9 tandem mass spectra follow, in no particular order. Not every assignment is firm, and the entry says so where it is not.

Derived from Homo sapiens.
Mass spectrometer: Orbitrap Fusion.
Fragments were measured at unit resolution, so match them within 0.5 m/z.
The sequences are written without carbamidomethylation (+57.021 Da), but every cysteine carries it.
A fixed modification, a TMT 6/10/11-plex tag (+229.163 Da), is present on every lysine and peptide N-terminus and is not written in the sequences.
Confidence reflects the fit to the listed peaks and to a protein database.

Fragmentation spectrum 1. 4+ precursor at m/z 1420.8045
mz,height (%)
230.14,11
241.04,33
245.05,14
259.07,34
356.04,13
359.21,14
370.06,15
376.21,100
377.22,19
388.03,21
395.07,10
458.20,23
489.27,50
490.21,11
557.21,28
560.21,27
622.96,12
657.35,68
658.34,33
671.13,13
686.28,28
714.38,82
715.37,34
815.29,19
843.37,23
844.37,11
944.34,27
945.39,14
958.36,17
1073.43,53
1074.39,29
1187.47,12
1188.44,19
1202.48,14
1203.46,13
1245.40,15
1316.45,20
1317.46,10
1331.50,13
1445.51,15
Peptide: none found

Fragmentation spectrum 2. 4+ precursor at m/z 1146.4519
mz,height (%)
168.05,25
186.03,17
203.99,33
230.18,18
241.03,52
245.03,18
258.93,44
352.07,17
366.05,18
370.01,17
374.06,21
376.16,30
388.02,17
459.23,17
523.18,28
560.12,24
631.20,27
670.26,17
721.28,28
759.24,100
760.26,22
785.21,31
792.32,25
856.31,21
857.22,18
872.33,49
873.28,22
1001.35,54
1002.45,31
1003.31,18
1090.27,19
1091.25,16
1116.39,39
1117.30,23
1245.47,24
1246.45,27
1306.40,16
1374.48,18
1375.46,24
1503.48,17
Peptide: no confident match

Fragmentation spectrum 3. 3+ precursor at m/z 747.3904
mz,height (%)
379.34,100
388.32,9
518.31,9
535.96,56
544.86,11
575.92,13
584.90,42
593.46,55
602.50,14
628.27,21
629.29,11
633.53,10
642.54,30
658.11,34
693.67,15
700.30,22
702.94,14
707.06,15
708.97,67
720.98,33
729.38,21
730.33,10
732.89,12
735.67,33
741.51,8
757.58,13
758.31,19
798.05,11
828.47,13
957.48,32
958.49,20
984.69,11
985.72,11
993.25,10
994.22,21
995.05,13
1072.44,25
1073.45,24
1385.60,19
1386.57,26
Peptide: unassigned

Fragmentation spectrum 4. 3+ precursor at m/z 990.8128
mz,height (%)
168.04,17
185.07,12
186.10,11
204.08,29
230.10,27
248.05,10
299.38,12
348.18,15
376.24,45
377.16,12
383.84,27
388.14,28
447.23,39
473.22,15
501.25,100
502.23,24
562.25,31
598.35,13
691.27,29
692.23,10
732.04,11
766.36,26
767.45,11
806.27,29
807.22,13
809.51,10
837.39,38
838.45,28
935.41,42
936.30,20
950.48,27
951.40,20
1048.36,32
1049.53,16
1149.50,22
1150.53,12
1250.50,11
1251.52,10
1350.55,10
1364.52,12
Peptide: GTLPPAALES[Phospho]SDSANTTIEDEDAK - low; or GTLPPAALESS[Phospho]DSANTTIEDEDAK - very low; or GTLPPAALESSDS[Phospho]ANTTIEDEDAK - very low
Positional isomers that this scan does not fully resolve.
Interpreted peaks for the first candidate:
ion	m/z
b5++	348.18
y1	376.24
y1 13C	377.16
b6++	383.84
b2	388.14
y2	447.23
a3	473.22
b3	501.25
b3 13C	502.23
y3	562.25
b4	598.35
y4	691.27
y4 13C	692.23
b6	766.36
b6 13C	767.45
y5	806.27
y5 13C	807.22
b7	837.39
y6	935.41
y6 13C	936.30
b8	950.48
b8 13C	951.40
y7	1048.36
y7 13C	1049.53
y8	1149.50
y8 13C	1150.53
y9	1250.50
b12-H3PO4	1350.55
y10	1364.52

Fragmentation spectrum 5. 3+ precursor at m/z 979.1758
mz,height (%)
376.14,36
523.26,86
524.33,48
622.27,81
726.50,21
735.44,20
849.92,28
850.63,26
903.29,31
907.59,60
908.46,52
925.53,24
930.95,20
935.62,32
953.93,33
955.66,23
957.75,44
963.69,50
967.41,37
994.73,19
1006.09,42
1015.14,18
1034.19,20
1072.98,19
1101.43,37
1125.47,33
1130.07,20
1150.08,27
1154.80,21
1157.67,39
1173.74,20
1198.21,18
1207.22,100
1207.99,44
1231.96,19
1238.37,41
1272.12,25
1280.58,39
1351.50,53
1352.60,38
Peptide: SVT[Phospho]ELNGDIITNTM[Oxidation]TLGDIVFK - low; or S[Phospho]VTELNGDIITNTM[Oxidation]TLGDIVFK - very low; or SVTELNGDIITNTM[Oxidation]T[Phospho]LGDIVFK - very low
Positional isomers that this scan does not fully resolve.
Interpreted peaks for the first candidate:
ion	m/z
y1	376.14
y2	523.26
y3	622.27
b11++ or b4	726.50
y4	735.44
y13++	849.92
y5	850.63
y6	907.59
a6	925.53
y15++	963.69
b17-H3PO4++	994.73
b16-H2O++	1006.09
b16++	1015.14
b18++	1101.43
b8	1125.47
b19++	1157.67
b20-H2O++	1198.21
b20++	1207.22
b21-H3PO4++	1231.96
b9	1238.37
b21++	1280.58
b10	1351.50
b10 13C	1352.60

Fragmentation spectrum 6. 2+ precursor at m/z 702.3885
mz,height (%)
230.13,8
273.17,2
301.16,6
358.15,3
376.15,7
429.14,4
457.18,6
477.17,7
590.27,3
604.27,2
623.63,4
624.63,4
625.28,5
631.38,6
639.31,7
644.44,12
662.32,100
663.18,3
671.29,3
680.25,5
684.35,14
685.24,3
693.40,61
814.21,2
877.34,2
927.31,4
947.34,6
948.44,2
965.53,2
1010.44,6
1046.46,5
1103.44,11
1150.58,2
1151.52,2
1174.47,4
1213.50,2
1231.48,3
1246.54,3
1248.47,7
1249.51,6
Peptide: AGVY[Phospho]NLTK - high
Matched intensity: 38%
Interpreted peaks:
ion	m/z
a1	273.17
b1	301.16
y1	376.15
a3	429.14
b3	457.18
y2	477.17
y3	590.27
parent-H2O++	693.40
b5	814.21
b6	927.31
y5	947.34
y5 13C	948.44
b7-H2O	1010.44
y6	1046.46
y7	1103.44

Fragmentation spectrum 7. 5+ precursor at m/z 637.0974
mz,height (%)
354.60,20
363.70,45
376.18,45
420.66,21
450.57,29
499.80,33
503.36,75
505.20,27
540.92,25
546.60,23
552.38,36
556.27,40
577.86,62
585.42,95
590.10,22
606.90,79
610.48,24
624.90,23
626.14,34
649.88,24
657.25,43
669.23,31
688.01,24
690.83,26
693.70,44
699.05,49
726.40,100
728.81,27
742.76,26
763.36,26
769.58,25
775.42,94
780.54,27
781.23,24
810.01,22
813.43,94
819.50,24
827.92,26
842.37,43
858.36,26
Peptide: GPGDTSNFDDYEEEEIRVS[Phospho]INEK - very high
Matched intensity: 42%
Interpreted peaks:
ion	m/z
y1	376.18
y6++	499.80
y2	505.20
y11+++	552.38
b4	556.27
y7++	577.86
y13+++ or y9-H3PO4++	649.88
b5	657.25
y14+++	688.01
b11-H2O++	690.83
y10++	763.36
y16+++	775.42
y17+++	813.43
y11++	827.92
y18+++	842.37
b7	858.36

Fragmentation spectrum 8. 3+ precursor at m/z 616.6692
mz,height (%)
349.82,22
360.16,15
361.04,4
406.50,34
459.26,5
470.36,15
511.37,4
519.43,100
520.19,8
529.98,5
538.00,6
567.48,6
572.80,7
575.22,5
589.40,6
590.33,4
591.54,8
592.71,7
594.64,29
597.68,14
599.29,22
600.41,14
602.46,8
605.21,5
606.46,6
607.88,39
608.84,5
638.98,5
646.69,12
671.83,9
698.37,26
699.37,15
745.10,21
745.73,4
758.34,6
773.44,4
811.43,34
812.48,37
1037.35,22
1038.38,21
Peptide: GVVNVLPGS[Phospho]GSLVGQR - low; or GVVNVLPGSGS[Phospho]LVGQR - very low
Positional isomers that this scan does not fully resolve.
Interpreted peaks for the first candidate:
ion	m/z
b5++ or y7-H2O++	349.82
y3	360.16
y3 13C	361.04
y4	459.26
y10++	519.43
b4	599.29
b11++	638.98
b12-H3PO4++	646.69
b5	698.37
b5 13C	699.37
b13++	745.10
b14++	773.44
b6	811.43
y10	1037.35

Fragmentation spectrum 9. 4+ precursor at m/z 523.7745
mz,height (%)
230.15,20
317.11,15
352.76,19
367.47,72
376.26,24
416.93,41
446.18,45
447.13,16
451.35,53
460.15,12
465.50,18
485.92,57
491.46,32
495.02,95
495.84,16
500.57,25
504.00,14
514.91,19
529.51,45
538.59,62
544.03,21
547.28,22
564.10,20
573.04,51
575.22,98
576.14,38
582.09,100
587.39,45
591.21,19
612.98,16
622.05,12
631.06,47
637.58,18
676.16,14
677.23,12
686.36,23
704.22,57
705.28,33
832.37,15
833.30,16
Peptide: SEEEQSSSS[Phospho]VKK - moderate; or SEEEQS[Phospho]SSSVKK - very low
Positional isomers that this scan does not fully resolve.
Interpreted peaks for the first candidate:
ion	m/z
b1	317.11
y2++	367.47
y1	376.26
y3++ or b5++	416.93
b2	446.18
b2 13C	447.13
b6-H2O++ or y4-H3PO4++	451.35
b6++	460.15
b7++	504.00
a3 or b8++	547.28
b3	575.22
b3 13C	576.14
y7-H3PO4++ or b9-H3PO4++	582.09
y6++	587.39
y7++ or b9++	631.06
b4	704.22
b4 13C	705.28
b5 or y3	832.37